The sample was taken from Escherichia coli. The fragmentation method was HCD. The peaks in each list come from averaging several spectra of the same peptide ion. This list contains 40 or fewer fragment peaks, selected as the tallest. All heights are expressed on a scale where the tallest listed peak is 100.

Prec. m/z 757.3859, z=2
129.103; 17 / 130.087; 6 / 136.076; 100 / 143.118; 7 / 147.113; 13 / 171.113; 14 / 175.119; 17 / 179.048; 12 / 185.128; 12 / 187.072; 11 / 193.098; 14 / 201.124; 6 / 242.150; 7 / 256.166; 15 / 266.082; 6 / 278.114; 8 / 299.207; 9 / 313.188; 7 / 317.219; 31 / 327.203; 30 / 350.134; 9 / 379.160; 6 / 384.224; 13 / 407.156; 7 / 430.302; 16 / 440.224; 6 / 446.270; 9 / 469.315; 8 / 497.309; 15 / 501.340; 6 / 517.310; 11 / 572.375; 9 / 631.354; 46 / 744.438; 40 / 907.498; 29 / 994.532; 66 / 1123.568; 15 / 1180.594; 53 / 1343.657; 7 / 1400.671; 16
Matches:
1. IGYGESYINATGLR [almost certain, 99%]
Mods: none
Chemical formula: C67H104N18O22
Calculated monoisotopic mass: 1512.7573 Da
Protein match: Hydrogenase-1 operon protein HyaF (hyaF, P19932)
Protein positions: 217-230
Taxon: Escherichia coli
Marked peaks:
| m/z | ion |
|---|---|
| 136.08 | Y immonium |
| 143.12 | a2 |
| 171.11 | b2 |
| 175.12 | y1 |
| 187.07 | int. GE |
| 278.11 | int. GYG |
| 350.13 | int. YGE |
| 407.16 | int. GYGE |
| 446.27 | y4 |
| 517.31 | y5 |
| 631.35 | y6 |
| 744.44 | y7 |
| 907.50 | y8 |
| 994.53 | y9 |
| 1123.57 | y10 |
| 1180.59 | y11 |
| 1343.66 | y12 |
| 1400.67 | y13 |